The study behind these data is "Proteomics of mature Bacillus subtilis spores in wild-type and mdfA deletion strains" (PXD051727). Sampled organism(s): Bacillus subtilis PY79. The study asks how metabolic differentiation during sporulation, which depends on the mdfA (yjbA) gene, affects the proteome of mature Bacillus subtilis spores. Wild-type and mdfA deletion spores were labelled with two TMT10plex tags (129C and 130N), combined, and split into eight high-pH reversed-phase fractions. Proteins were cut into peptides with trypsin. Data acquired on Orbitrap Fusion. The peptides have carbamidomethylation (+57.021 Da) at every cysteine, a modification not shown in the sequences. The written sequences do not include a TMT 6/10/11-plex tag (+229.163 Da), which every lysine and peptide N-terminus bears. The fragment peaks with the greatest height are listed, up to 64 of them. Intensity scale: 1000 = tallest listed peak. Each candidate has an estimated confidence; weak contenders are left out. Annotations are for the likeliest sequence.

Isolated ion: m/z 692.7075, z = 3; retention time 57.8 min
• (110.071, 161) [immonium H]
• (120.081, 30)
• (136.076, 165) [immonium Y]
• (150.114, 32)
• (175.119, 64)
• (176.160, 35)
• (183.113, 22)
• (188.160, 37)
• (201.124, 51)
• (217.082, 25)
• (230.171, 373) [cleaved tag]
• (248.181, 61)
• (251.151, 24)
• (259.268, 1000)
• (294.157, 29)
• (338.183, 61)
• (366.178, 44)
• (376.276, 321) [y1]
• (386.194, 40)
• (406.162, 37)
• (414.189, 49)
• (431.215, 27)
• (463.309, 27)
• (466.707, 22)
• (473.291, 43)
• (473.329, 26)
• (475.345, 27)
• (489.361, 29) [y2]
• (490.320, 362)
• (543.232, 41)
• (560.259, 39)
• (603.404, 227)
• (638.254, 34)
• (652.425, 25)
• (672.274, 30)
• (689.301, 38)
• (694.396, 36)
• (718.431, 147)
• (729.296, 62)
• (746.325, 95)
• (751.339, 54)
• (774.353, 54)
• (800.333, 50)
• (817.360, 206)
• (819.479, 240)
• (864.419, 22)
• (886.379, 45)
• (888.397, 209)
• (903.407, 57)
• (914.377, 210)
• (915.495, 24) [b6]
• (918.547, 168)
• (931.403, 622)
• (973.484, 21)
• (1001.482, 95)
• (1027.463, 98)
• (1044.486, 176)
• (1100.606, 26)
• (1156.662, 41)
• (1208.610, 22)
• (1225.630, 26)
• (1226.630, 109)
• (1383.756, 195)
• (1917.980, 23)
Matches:
#1 ILEQSDAHDAYDLK 0.55
#2 other 0.45
Measured neutral mass: 2075.101 Da